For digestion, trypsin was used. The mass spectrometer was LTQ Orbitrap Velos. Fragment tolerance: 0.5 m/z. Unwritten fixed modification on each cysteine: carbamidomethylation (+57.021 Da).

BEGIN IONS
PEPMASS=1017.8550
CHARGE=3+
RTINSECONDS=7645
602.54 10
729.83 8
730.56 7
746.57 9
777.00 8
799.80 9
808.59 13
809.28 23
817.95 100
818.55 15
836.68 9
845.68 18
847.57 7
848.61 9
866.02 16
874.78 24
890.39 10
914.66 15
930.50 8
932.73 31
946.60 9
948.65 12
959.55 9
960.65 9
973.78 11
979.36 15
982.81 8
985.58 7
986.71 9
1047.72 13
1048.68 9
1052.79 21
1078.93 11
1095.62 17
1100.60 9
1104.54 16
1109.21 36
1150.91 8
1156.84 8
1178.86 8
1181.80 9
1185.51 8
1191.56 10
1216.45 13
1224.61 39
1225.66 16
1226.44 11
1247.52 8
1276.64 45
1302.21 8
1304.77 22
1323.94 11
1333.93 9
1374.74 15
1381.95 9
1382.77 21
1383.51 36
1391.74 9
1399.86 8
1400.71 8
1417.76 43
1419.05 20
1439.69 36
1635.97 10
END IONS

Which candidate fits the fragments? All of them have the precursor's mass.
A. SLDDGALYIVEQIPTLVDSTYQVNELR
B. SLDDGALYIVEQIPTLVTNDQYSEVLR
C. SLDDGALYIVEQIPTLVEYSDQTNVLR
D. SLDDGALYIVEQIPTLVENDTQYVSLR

Selected: C, SLDDGALYIVEQIPTLVEYSDQTNVLR. Looking at matched b and y ions, we get 11 for A, 11 for B, 16 for C and 13 for D.

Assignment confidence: 99%
Matched peaks: 817.95 (y14++), 1417.76 (b13+), 1224.61 (y10+), 1109.21 (y19++), 1439.69 (b26++), 932.73 (y8+), 874.78 (y15++), 1304.77 (b12+), 1052.79 (y18++), 1382.77 (b25++), 845.68 (y7+), 1095.62 (y9+), 1104.54 (b20++), 914.66 (b17++ or y8-H2O+), 979.36 (b18++), 808.59 (b15++), 1047.72 (b10+), 948.65 (b9+), 1323.94 (y11+), 602.54 (y5+), 1048.68 (b10+ isotope), 930.50 (b9-H2O+), 1399.86 (b13-H2O+), 1247.52 (y21++), 1400.71 (b13-H2O+ isotope), 1302.21 (y23-H2O++), 730.56 (y6+)